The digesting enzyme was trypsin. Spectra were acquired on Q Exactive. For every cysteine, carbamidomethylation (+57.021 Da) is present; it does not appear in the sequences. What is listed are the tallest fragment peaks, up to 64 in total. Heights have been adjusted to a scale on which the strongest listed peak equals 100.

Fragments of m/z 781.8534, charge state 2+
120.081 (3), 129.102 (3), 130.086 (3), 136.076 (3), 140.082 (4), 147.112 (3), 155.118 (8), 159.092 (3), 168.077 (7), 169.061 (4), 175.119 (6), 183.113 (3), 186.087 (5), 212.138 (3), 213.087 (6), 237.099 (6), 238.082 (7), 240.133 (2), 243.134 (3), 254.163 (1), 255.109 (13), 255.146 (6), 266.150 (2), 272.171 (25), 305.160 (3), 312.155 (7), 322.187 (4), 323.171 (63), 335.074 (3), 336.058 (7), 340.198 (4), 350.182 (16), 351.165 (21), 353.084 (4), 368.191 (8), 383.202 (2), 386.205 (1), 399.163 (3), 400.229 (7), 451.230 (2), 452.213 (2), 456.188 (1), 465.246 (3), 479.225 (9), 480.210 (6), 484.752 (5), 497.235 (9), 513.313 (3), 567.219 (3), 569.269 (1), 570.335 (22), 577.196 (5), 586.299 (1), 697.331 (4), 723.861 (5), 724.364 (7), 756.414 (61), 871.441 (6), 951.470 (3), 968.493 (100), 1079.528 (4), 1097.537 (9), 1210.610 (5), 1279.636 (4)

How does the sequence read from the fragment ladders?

Precursor m/z 781.8534 at 2+ works out to 1561.692 Da neutral mass.

Series: y; read from: C-terminus; start: water plus a proton (19.018):
y1 175.119: +156.101 = R
y2 272.171: +97.052 = P
y3 400.229: +128.058 = Q
y4 513.313: +113.084 = L/I
y5 570.335: +57.022 = G
y6 756.414: +186.079 = W
y7 871.441: +115.027 = D
y8 968.493: +97.052 = P
y9 1097.537: +129.044 = E
y10 1210.610: +113.073 = L/I
MH+ minus the last y ion: 352.09 = a stretch of undetermined residues

The b series is read from the N-terminus and starts from a proton (1.007):
b2 186.087: +185.080 = a gap (could be A + N, or G + Q, in either order)
b3 353.084: +166.997 = S(+79.97)

The steps fix <gap 185.080>S(+79.97)LEPDWGLQPR, where a mass stands for residues that they leave open. Any L could be I.

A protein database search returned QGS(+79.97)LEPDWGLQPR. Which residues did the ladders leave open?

The gap of 185.080 is QG, calculated 185.080.
Whole peptide: calculated 1561.693 Da, measured 1561.692.

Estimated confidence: near certain, 99%
Matched peaks:
imm(W): 159.092
b2-H2O: 168.077
b2-NH3: 169.061
y1: 175.119
b2: 186.087
PD internal: 213.087
LE internal: 243.134
y2-H2O: 254.163
b3-H3PO4: 255.109
y2-NH3: 255.146
y2: 272.171
b3-H2O: 335.074
b3-NH3: 336.058
b3: 353.084
b4-H3PO4: 368.191
y3-NH3: 383.202
PDW internal: 399.163
y3: 400.229
PDWG internal: 456.188
y8^2: 484.752
b5-H3PO4: 497.235
y4: 513.313
PDWGL internal: 569.269
y5: 570.335
b5-H2O: 577.196
PDWGLQ internal: 697.331
y6: 756.414
y7: 871.441
y8-NH3: 951.470
y8: 968.493
y9-H2O: 1079.528
y9: 1097.537
y10: 1210.610
y11-H3PO4: 1279.636